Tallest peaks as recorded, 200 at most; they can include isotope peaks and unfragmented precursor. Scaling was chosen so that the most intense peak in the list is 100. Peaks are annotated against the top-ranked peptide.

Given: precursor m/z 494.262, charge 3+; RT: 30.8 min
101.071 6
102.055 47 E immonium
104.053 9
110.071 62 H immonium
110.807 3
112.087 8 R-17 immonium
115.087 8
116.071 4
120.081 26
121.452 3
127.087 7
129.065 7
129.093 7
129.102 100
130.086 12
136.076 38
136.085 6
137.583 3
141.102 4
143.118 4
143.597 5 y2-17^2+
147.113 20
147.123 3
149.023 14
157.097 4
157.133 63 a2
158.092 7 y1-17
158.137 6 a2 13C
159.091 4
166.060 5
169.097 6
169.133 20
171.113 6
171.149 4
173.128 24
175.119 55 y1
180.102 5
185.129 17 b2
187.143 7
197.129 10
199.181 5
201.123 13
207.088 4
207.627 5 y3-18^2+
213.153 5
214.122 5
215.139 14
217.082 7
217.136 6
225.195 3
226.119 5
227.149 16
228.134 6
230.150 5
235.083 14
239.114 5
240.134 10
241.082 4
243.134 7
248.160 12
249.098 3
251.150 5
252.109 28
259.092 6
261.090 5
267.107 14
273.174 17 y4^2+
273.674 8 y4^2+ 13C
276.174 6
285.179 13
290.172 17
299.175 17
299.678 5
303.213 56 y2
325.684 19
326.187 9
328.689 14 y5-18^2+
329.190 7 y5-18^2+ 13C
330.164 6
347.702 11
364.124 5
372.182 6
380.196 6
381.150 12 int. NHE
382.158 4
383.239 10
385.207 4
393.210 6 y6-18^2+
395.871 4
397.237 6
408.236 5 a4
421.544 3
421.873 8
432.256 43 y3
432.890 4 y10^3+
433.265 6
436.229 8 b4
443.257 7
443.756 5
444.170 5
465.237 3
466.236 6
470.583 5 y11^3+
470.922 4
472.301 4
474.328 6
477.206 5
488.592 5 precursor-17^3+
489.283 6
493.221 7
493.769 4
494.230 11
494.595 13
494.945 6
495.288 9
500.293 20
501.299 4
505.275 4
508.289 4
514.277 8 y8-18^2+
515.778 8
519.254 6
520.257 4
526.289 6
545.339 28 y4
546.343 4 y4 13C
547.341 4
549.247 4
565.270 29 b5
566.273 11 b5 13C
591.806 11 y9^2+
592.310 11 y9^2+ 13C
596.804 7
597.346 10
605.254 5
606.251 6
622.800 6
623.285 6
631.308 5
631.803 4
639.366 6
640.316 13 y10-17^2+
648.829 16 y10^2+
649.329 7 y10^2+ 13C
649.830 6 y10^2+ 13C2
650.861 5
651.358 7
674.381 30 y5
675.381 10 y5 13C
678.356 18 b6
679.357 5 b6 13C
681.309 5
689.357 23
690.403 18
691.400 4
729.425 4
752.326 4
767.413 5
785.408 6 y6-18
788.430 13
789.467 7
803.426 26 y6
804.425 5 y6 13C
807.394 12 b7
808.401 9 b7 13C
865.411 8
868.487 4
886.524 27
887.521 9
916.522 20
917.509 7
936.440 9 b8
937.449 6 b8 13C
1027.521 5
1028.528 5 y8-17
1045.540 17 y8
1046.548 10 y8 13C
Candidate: ALNHEIEELEKR
Confidence in the match: near certain, 99%
Modifications: none
Matched intensity: 40%
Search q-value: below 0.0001
From protein: Structural maintenance of chromosomes protein 2 (SMC2, O95347)
Species: Homo sapiens
Order taken from the database: none

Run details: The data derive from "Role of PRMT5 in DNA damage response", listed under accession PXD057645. Origin (species): Homo sapiens. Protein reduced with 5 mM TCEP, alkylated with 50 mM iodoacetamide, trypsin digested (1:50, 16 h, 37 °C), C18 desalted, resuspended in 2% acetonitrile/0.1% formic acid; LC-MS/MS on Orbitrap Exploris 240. Sample details: treatment: untreated. Digestion protease: trypsin. The instrument in this experiment was Orbitrap Exploris 240; ions were fragmented by HCD.